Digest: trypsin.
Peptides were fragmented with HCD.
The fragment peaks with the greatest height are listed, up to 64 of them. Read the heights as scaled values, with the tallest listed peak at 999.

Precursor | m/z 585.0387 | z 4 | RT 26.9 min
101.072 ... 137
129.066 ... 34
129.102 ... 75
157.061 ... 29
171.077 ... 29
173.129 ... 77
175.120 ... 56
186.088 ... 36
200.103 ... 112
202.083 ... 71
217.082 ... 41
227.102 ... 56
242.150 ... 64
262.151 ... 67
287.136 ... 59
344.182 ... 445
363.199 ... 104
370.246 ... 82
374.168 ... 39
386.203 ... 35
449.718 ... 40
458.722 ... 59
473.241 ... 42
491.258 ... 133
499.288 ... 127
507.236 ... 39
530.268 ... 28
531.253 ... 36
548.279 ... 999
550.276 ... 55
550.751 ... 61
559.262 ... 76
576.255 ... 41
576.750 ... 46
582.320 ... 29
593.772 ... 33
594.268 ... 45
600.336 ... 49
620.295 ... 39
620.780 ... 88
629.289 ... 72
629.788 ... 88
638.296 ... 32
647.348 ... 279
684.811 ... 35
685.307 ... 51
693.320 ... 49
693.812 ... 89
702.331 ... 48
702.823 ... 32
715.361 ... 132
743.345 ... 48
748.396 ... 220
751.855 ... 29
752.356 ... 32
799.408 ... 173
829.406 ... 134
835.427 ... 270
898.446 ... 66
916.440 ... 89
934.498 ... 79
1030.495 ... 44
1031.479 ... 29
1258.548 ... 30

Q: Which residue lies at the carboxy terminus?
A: It is arginine (R).

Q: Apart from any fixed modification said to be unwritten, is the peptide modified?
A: No, there is none to report.

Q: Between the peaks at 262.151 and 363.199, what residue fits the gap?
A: A difference of 101.048 is observed; it matches threonine (T), residue mass 101.048.

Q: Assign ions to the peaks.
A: 175.120 y1 | 262.151 y2 | 363.199 y3 | 491.258 y4 | 548.279 y5 | 647.348 y6 | 748.396 y7 | 835.427 y8 | 934.498 y9 | 370.246 b4 | 499.288 b5 | 600.336 b6 | 715.361 b7 | 829.406 b8 | 916.440 b9 | 458.722 b9++ | 559.262 b11++ | 638.296 b13++ | 702.331 b14++ | 751.855 b15++ | 530.268 y5-H2O | 531.253 y5-NH3 | 582.320 b6-H2O | 449.718 b9-H2O++ | 507.236 b10-NH3++ | 550.751 b11-NH3++ | 593.772 b12-H2O++ | 594.268 b12-NH3++ | 1258.548 b13-NH3 | 629.289 b13-H2O++ | 629.788 b13-NH3++ | 693.320 b14-H2O++ | 693.812 b14-NH3++ | 743.345 b15-NH3++ | 129.066 int(GA) | 186.088 int(GQ) | 200.103 int(AQ) | 202.083 int(NS) | 217.082 int(TD) | 242.150 int(GAL) | 287.136 int(SAQ) | 344.182 int(LET) | 374.168 int(SSAQ) | 386.203 int(SAQV) | 101.072 immonium Q | 752.356 b15++ 13C

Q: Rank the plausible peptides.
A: KGALETDNSNSSAQVSTVGQTSR [99%]